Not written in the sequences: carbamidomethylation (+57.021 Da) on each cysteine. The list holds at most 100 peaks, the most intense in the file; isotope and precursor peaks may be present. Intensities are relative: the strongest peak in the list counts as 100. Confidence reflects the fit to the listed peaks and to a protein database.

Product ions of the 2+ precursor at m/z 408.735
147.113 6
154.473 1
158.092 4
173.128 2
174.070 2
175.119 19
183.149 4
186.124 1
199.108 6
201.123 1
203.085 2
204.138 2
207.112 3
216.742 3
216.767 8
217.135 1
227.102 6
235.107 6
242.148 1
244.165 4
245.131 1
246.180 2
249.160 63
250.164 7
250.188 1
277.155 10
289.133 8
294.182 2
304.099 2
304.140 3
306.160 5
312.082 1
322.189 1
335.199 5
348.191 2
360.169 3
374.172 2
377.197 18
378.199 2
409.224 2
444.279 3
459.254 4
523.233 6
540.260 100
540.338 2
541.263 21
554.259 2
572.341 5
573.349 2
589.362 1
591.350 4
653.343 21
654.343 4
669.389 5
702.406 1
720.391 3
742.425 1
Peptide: FPINTPK
Probability correct: 90%
Elemental formula: C39H61N9O10
Calculated mass: 815.4541 Da
Intensity explained: 8%
Order not fixed by the main ion series: N4-T5
Peak annotations: 147.11 (y1); 669.39 (y6); 572.34 (y5); 335.20 (y6++); 244.17 (y2); 459.25 (y4); 573.35 (y5 M+1); 217.14 (a2); 245.13 (b2)

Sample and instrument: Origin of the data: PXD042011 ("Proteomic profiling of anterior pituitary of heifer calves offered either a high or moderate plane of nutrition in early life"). Source organism: Bos taurus. Conditions of this sample: material: anterior pituitary; time: 21 weeks of age. The peptides come from proteins digested with trypsin. MS2 spectra: HCD, acquired on Q Exactive HF.